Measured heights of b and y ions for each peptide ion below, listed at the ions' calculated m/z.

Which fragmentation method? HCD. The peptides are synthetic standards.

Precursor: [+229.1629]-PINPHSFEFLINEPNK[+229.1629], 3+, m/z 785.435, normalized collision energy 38
294.189(6) y3 2+
376.276(16) y1
394.734(17) b5 2+
438.250(40) b6 2+
440.307(6) b2
490.319(9) y2
511.785(12) b7 2+
554.350(29) b3
576.306(100) b8 2+
587.371(75) y3
649.840(57) b9 2+
651.403(4) b4
706.382(12) b10 2+
716.414(9) y4
762.924(1) b11 2+
788.462(10) b5
830.457(21) y5
875.494(3) b6
943.541(9) y6
1056.625(3) y7
1151.605(3) b8
1203.693(1) y8
1298.673(2) b9
1411.757(1) b10

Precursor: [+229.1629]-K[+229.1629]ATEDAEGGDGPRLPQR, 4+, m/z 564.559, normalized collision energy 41
175.119(24) y1
294.218(4) b1 2+
303.178(1) y2
329.736(3) b2 2+
380.260(4) b3 2+
383.738(3) y6 2+
400.230(21) y3
412.248(100) y7 2+
444.781(7) b4 2+
502.295(54) b5 2+
513.314(12) y4
526.783(7) y10 2+
537.813(17) b6 2+
581.641(7) b13 3+
587.428(1) b1
591.305(2) y11 2+
602.335(12) b7 2+
619.335(1) b14 3+
626.823(10) y12 2+
630.845(6) b8 2+
659.356(5) b9 2+
684.337(2) y13 2+
694.372(4) b16 3+
716.870(24) b10 2+
745.380(3) b11 2+
748.858(2) y14 2+
793.907(1) b12 2+
799.382(2) y15 2+
823.490(2) y7
834.900(2) y16 2+
1003.582(2) b5

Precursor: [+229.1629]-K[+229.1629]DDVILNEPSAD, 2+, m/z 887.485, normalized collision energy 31
205.082(3) y2
292.114(7) y3
389.167(66) y4
518.209(3) y5
571.863(32) b6 2+
587.428(3) b1
628.884(47) b7 2+
632.252(1) y6
693.406(100) b8 2+
702.455(6) b2
741.932(10) b9 2+
745.336(2) y7
785.448(12) b10 2+
817.482(18) b3
820.967(7) b11 2+
916.550(14) b4
1029.635(18) b5
1142.719(14) b6
1256.761(13) b7
1385.804(25) b8

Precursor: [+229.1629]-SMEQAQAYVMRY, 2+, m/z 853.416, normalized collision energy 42
317.202(51) b1
338.182(6) y2
448.243(32) b2
469.223(8) y3
568.291(14) y4
577.285(75) b3
705.344(100) b4
731.354(8) y5
776.381(68) b5
802.392(17) y6
904.440(73) b6
930.450(19) y7
975.477(60) b7
1001.487(13) y8
1129.546(17) y9
1138.540(13) b8
1258.589(7) y10
1368.649(10) b10
1389.629(9) y11

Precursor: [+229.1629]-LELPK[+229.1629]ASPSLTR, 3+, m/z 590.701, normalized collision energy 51
175.119(57) y1
276.167(8) y2
287.171(1) y5 2+
343.254(43) b1
389.251(4) y3
472.297(100) b2
476.283(4) y4
520.349(20) b5 2+
555.868(11) b6 2+
573.336(17) y5
585.381(56) b3
593.361(4) y9 2+
599.384(8) b7 2+
660.367(8) y6
682.434(4) b4
731.405(12) y7
798.492(2) b11 2+
1088.662(1) y8
1185.715(4) y9

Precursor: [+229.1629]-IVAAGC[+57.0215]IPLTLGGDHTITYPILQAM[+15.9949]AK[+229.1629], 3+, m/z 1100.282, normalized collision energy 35
343.254(53) b1
376.276(55) y1
442.323(36) b2
447.313(20) y2
513.360(31) b3
584.397(31) b4
594.348(8) y3
641.418(18) b5
665.385(11) y4
793.444(16) y5
801.449(70) b6
852.969(31) b15 2+
903.493(53) b16 2+
906.528(9) y6
914.533(100) b7
960.035(23) b17 2+
1010.559(15) b18 2+
1092.090(15) b19 2+
1116.665(59) y8
1124.670(19) b9
1140.617(8) b20 2+
1225.718(12) b10
1279.728(13) y9
1338.802(11) b11
1380.776(24) y10
1395.823(5) b12
1493.860(9) y11
1567.872(26) b14
1594.908(10) y12

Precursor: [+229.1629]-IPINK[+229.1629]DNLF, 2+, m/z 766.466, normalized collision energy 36
343.254(72) b1
440.307(3) b2
512.850(2) b5 2+
553.391(5) b3
570.363(21) b6 2+
595.343(4) y8 2+
627.385(16) b7 2+
667.434(2) b4
683.927(8) b8 2+
865.498(7) y5
979.541(17) y6
1092.625(5) y7
1189.678(100) y8

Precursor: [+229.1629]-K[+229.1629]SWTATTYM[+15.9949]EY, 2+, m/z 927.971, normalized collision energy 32
182.081(5) y1
458.159(18) y3
516.816(25) b5 2+
567.340(46) b6 2+
587.428(13) b1
617.863(100) b7 2+
621.222(3) y4
674.460(5) b2
699.395(80) b8 2+
772.913(46) b9 2+
837.434(39) b10 2+
860.539(15) b3
961.587(20) b4
1032.624(30) b5
1133.672(36) b6
1234.720(32) b7
1397.783(21) b8

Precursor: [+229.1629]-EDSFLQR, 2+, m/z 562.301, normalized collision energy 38
175.119(90) y1
303.178(9) y2
359.213(17) b1
416.262(5) y3
474.240(60) b2
561.272(45) b3
563.330(6) y4
650.362(82) y5
708.340(100) b4
765.389(26) y6
821.424(50) b5
949.483(23) b6

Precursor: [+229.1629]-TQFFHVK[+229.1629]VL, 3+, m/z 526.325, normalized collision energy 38
132.102(2) y1
231.170(5) y2
412.781(10) y5 2+
445.740(60) b5 2+
459.276(47) b2
495.274(13) b6 2+
588.428(72) y3
606.345(80) b3
687.497(48) y4
723.437(10) b8 2+
753.413(100) b4
824.556(19) y5
890.472(6) b5

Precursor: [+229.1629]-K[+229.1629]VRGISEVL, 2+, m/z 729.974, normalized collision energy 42
132.102(7) y1
231.170(14) y2
450.313(8) b4 2+
506.855(6) b5 2+
550.371(12) b6 2+
587.428(15) b1
614.893(100) b7 2+
664.427(16) b8 2+
686.497(7) b2
773.452(6) y7
842.598(2) b3
872.520(10) y8
1228.778(5) b7

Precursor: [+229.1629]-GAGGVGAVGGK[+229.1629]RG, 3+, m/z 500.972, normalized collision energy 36
287.192(16) b1
352.224(16) y5 2+
358.229(8) b2
401.758(16) y6 2+
465.788(12) y8 2+
472.272(48) b4
515.322(8) y9 2+
543.833(12) y10 2+
571.340(24) b5
572.343(48) y11 2+
607.862(32) y12 2+
628.362(96) b6
635.388(20) b11 2+
699.399(100) b7
703.441(24) y5
798.467(12) b8
802.510(8) y6
873.547(8) y7
930.568(16) y8

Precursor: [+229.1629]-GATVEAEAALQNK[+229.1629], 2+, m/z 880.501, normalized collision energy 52
287.192(74) b1
358.229(86) b2
376.276(16) y1
459.276(100) b3
490.319(10) y2
558.345(38) b4
618.377(3) y3
687.387(54) b5
758.425(23) b6
887.467(19) b7
958.504(6) b8

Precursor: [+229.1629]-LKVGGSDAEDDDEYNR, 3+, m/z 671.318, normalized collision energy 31
175.119(16) y1
289.162(11) y2
342.734(2) b5 2+
443.763(20) b7 2+
452.225(22) y3
471.349(77) b2
479.282(11) b8 2+
543.803(5) b9 2+
563.718(3) y9 2+
570.418(37) b3
581.268(27) y4
601.317(5) b10 2+
627.439(12) b4
684.461(15) b5
696.295(30) y5
771.493(9) b6
811.322(43) y6
886.520(19) b7
926.349(100) y7
957.557(7) b8
1055.391(76) y8
1086.599(3) b9
1126.428(41) y9
1241.455(23) y10
1328.487(6) y11
1385.509(7) y12
1442.530(9) y13